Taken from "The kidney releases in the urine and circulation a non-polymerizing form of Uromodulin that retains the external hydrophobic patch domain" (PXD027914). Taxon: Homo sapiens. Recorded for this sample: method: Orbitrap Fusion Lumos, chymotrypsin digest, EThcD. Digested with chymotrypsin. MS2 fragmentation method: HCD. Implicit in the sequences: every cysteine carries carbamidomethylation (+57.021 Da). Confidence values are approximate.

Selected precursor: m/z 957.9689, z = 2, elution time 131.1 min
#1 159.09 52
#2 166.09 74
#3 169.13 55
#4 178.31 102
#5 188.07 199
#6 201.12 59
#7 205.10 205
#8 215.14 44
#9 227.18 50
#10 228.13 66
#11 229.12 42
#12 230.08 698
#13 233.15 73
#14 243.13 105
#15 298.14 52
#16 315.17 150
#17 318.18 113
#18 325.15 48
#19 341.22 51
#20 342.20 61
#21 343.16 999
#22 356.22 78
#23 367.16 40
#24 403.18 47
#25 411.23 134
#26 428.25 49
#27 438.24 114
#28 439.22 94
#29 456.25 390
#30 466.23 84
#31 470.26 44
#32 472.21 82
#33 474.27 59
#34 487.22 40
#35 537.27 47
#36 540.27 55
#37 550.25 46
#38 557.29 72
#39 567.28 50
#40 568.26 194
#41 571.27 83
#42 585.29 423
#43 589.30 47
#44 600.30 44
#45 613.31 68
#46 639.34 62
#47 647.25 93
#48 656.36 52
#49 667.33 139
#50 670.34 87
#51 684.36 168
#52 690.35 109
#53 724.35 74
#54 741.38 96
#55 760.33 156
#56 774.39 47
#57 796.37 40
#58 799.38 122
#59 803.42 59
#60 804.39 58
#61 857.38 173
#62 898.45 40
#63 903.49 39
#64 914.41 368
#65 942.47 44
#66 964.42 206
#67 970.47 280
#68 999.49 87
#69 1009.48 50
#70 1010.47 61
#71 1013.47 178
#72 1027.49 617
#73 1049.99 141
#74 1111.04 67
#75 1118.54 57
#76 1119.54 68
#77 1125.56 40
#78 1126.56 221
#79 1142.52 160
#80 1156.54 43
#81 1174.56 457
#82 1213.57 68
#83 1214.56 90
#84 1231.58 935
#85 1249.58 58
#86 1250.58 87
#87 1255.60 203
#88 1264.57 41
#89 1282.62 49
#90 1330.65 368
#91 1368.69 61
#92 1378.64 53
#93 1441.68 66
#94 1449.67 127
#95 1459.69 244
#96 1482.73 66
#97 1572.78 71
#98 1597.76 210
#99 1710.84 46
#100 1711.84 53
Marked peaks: y1+ +W = 205.10 | y2+ +I = 318.18 | y5+ +KED = 690.35 | y6+ +N = 804.39 | y7+ +C = 964.42 | y9+ +PI = 1174.56 | y10+ +G = 1231.58 | y11+ +V = 1330.65 | y12+ +E = 1459.69 | y13+ +L = 1572.78 | b2+ +DN = 230.08 | b3+ +L = 343.16 | b4+ +L = 456.25 | b5+ +E = 585.29 | b6+ +V = 684.36 | b7+ +G = 741.38 | b13+ = 1482.73 | b14+ +D = 1597.76 | b14++ = 799.38 | b15+ +I = 1710.84 | y9-H2O+ = 1156.54 | y10-H2O+ = 1213.57 | y10-NH3+ = 1214.56 | y12-H2O+ = 1441.68 | b3-H2O+ = 325.15 | b4-H2O+ = 438.24 | b4-NH3+ = 439.22 | b5-H2O+ = 567.28 | b5-NH3+ = 568.26 | b6-NH3+ = 667.33 | b7-NH3+ = 724.35 | a3+ = 315.17 | a4+ = 428.25 | a5+ = 557.29 | a6+ = 656.36 | int(EV-CO) = 201.12 | int(LE-CO) = 215.14 | int(LL) = 227.18 | int(NL) = 228.13 | int(EV) = 229.12 | int(LE) = 243.13 | int(NLL) = 341.22 | int(LEV) = 342.20 | int(LLE) = 356.22 | int(CNK) = 403.18 | int(NLLE) = 470.26 | int(NKED) = 487.22 | int(PICNK) = 613.31 | imm W = 159.09 | b15+ 13C = 1711.84
Matches:
  DNLLEVGPICNKEDIW (prob. 98%)
Modifications: only the fixed ones; Molecular formula: C84H131N21O28S; Calculated mass: 1913.9193 Da; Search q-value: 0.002; Protein match: Aromatic-L-amino-acid decarboxylase (DDC, P20711); Protein positions: 252-267; Neutral mass: 1913.923 Da